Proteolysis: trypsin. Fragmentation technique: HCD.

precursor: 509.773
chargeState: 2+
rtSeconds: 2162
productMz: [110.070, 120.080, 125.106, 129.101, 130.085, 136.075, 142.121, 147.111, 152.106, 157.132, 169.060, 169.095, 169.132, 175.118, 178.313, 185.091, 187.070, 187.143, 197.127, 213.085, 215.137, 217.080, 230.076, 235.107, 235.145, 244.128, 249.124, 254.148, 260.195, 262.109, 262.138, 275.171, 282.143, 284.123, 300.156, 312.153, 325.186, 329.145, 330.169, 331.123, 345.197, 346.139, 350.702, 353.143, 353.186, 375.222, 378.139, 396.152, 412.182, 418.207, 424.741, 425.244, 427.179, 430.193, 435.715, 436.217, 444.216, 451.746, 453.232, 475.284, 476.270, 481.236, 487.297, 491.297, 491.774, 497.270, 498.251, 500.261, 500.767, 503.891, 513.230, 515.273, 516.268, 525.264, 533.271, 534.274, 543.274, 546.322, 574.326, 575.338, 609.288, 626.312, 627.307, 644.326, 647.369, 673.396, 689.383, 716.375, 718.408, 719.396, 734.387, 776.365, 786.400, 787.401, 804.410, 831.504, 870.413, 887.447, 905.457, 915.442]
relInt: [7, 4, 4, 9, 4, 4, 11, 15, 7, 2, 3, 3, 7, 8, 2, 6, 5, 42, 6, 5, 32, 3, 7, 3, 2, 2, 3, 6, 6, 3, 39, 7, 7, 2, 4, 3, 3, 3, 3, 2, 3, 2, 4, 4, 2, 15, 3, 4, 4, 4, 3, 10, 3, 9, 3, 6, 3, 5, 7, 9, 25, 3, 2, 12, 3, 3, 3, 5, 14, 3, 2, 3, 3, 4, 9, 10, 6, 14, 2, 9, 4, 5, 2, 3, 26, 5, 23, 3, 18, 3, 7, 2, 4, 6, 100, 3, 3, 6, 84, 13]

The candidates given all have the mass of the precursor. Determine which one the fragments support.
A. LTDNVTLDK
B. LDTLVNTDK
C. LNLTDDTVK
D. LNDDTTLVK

Answer: A
Matched b and y ions: 15 for A, 7 for B, 3 for C and 3 for D.

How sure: 99%
Assigned peaks:
y7	804.410
y8	905.457
a2	187.143
y2	262.138
b2	215.137
y4	476.270
y6	689.383
y3	375.222
y1	147.111
p-H2O^2+	500.767
TDNV internal	430.193
y1-H2O	129.101
y5	575.338
DN internal	230.076
y8^2+	453.232
y8-H2O	887.447
b2-H2O	197.127
b5	543.274
b6-H2O	626.312
y1-NH3	130.085
b5-H2O	525.264
y7-H2O	786.400
b4	444.216
y6^2+	345.197
b6	644.326
b3-H2O	312.153
TD internal	217.080
b3	330.169
DNV internal	329.145
b4-NH3	427.179
b6-NH3	627.307
TDN internal	331.123
y2-H2O	244.128
Apparently also in the isolation window: EGLATASIGAK/2 at m/z 509.28, with b2 187.070, y3 275.171, b3 300.156, y5 475.284, y6 546.322, y7 647.369, y8 718.408